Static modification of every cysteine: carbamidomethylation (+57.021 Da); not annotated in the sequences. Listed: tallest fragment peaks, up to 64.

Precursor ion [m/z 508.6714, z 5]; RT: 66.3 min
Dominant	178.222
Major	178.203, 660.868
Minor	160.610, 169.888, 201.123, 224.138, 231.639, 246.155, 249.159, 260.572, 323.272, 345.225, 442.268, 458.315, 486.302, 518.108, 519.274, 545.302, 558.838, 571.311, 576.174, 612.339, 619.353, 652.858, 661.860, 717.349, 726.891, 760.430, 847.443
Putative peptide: KALEEAGFK(gg)MPCQLHQVIVAR (strong)
Theoretical neutral mass: 2538.3199 Da; Share of listed intensity explained: 26%; Cleavages seen: 8 of 20; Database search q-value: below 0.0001
Annotated peaks:
y2	246.155
y3	345.225
y4	458.315
y10^2	612.339
y11^2	660.868
y13^2	847.443
b4	442.268
b5	571.311

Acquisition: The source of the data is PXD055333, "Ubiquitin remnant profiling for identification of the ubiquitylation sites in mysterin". Derived from Homo sapiens. Sample details: strain: HEK293T; material: cells; genotype: mysterin wild type overexpression; extract: K-ε-GG ubiquitin remnant peptide enrichment. The proteins were cleaved with trypsin. Run on Orbitrap Fusion Lumos, fragmented with HCD.